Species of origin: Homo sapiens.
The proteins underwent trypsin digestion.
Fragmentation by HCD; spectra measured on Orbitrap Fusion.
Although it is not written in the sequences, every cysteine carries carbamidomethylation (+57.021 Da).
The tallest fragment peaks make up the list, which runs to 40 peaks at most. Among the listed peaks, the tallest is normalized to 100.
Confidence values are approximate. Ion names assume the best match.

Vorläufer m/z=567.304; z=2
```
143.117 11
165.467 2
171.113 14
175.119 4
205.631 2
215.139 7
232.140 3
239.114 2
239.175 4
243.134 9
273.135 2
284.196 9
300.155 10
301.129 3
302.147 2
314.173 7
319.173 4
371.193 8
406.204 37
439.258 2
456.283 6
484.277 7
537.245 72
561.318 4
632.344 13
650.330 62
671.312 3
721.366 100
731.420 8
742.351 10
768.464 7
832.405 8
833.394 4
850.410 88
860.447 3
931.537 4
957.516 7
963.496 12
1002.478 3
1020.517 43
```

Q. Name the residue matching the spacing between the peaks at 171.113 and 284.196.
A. The separation is 113.083, consistent with leucine or isoleucine (L/I) at residue mass 113.084.

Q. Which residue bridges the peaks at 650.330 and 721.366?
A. Delta = 71.036; match: alanine (A) (residue mass 71.037).

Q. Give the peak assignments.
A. y1 175.119, y2 232.140, y3 319.173, y4 406.204, y5 537.245, y6 650.330, y7 721.366, y8 850.410, y9 963.496, y10 1020.517, b2 171.113, b3 284.196, b5 484.277, y3-NH3 302.147, y8-H2O 832.405, a2 143.117, a5 456.283, int LE-CO 215.139, int LE 243.134, int GLE 300.155, int LEA 314.173, int GLEA 371.193

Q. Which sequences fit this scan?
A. LGLEALMSSGR [near certain]

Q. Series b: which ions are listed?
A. b2, b3 and b5.

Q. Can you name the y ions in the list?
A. y1, y2, y3, y4, y5, y6, y7, y8, y9 and y10.